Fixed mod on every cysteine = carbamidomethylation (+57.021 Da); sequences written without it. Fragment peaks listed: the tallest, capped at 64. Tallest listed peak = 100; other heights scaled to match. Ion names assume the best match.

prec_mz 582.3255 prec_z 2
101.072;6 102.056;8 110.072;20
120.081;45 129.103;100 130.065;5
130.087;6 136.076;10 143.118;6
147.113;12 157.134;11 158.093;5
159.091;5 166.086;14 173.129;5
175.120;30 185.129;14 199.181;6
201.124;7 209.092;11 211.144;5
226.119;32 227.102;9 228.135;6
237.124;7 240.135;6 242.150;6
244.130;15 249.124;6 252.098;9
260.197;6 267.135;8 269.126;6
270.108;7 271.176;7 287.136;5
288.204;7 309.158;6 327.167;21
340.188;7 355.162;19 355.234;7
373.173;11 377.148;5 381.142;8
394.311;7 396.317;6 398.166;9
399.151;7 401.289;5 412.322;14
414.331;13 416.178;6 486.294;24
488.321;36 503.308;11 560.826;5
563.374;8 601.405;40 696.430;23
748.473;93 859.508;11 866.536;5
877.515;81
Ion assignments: 102.06 = E immonium | 120.08 = F immonium | 158.09 = y_1-NH3 | 173.13 = int(LS-CO) | 175.12 = y_1 | 201.12 = int(LS) | 269.13 = b_2-H2O | 270.11 = b_2-NH3 | 271.18 = y_2-NH3 | 287.14 = b_2 | 288.20 = y_2 | 398.17 = b_3-H2O | 399.15 = b_3-NH3 | 401.29 = y_3 | 416.18 = b_3 | 488.32 = y_4 | 503.31 = y_8²⁺ | 601.41 = y_5 | 748.47 = y_6 | 859.51 = y_7-H2O | 877.52 = y_7
Match: [Carbamyl]-DKEFLSLLR
Confidence: 99%
Precursor mass error: +1.6 ppm; Share of listed intensity explained: 45%; Neutral mass: 1162.636 Da

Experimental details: Source species: Homo sapiens. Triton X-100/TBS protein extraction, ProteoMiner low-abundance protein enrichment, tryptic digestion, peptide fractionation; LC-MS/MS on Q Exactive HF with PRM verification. Conditions of this sample: material: liver tissue; method: LC-MS/MS, Q Exactive HF. Frag. method: HCD.